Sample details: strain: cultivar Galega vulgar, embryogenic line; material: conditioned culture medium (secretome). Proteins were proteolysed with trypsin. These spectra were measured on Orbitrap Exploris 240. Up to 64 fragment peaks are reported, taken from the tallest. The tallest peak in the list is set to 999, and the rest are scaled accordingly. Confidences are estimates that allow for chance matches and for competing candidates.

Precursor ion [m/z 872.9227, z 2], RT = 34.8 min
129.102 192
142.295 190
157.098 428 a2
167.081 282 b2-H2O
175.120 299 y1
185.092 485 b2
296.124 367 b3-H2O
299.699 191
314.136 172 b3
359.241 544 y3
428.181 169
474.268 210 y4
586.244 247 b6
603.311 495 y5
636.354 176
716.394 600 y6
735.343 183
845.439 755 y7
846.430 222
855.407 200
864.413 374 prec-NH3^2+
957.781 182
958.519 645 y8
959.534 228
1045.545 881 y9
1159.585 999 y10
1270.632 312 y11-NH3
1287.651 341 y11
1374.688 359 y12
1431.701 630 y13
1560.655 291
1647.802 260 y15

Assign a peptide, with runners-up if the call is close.
1) PSEGSQNSLEIEDLAR [0.99]

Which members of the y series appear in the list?
y1, y3, y4, y5, y6, y7, y8, y9, y10, y11, y12, y13 and y15.